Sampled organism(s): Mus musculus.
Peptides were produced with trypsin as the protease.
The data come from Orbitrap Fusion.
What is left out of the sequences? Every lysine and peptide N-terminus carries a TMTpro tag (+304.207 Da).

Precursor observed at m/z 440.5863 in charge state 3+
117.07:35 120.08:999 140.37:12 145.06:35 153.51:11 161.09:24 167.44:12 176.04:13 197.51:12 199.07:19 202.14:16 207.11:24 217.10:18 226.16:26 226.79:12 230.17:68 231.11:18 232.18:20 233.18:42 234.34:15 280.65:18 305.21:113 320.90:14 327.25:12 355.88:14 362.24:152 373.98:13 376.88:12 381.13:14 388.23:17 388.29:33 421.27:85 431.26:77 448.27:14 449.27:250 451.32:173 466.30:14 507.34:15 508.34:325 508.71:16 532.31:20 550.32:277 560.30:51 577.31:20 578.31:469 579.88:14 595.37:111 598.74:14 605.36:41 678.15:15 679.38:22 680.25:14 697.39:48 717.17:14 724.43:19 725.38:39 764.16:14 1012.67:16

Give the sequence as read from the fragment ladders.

Precursor (3+) at m/z 440.5863: neutral mass 1318.737 Da.

The y ions, taken from the C-terminus, build up from water plus a proton (19.018):
y1 451.32: +432.30 = K(+304.21)
y2 508.34: +57.02 = G
y3 595.37: +87.03 = S
Delta (MH+ - last y): 724.37 = residues left unassigned

b series from the N-terminal end, starting value H+ (1.007):
b1 362.24: +361.23 = G with the terminal +304.21
b2 449.27: +87.03 = S
b3 578.31: +129.04 = E
b4 725.38: +147.07 = F
From the final b ion to the full peptide (MH+, water subtracted): 576.35 = residues left unassigned

Record: peptide GSEFSGK, matched; mass 1318.738 Da, calculated.

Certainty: 95%
Peaks accounted for:
| m/z | ion |
|---|---|
| 117.07 | int SG-CO |
| 120.08 | immonium F |
| 145.06 | int SG |
| 226.16 | y1^2 |
| 305.21 | tag ion |
| 362.24 | b1 |
| 421.27 | a2 |
| 431.26 | b2-H2O |
| 449.27 | b2 |
| 451.32 | y1 |
| 508.34 | y2 |
| 550.32 | a3 |
| 560.30 | b3-H2O |
| 578.31 | b3 |
| 595.37 | y3 |
| 697.39 | a4 |
| 724.43 | y4-H2O |
| 725.38 | b4 |